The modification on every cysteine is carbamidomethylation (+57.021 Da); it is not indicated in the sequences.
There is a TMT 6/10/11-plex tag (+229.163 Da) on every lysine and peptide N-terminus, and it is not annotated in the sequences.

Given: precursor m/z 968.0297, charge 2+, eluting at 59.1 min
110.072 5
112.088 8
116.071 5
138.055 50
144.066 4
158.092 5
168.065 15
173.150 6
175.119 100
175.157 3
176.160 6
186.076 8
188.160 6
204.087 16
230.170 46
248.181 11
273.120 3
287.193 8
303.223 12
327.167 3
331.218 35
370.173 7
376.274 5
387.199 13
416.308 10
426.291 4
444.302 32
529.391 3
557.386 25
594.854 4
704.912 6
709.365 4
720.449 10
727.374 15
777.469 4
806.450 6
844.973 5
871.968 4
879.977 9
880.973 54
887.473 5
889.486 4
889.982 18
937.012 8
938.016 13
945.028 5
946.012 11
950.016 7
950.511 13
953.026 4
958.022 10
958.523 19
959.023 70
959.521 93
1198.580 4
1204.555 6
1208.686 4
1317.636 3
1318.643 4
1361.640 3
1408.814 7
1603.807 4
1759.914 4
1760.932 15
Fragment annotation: [(112.088, "immonium R-NH3"), (158.092, "y1-NH3"), (175.119, "y1"), (230.170, "intact tag"), (273.120, "y2-NH3"), (303.223, "a1"), (331.218, "b1"), (370.173, "y3-NH3"), (387.199, "y3"), (416.308, "a2"), (426.291, "b2-H2O"), (444.302, "b2"), (529.391, "a3"), (557.386, "b3"), (709.365, "y7-H2O"), (720.449, "b4"), (727.374, "y7"), (777.469, "b5"), (871.968, "b15-H2O++"), (880.973, "b15++"), (959.023, "precursor-H2O++"), (959.521, "precursor-NH3++"), (1198.580, "y12-NH3"), (1208.686, "b9"), (1361.640, "y13-NH3"), (1760.932, "b15")]
Candidate: TIIYGSTSRPSGVPDR
Confidence in the match: 99%
Runners-up: -
Molecular formula: C81[13C]4H140N23[15N]O27
Mass error: +1.2 ppm
Intensity explained: 64%
Bonds covered: 8 of 15
Taxon: Bos taurus
Measured neutral mass: 1934.045 Da

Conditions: Source species: Bos taurus. Recorded for this sample: material: serum. The proteins were cleaved with trypsin. Measured on Q Exactive.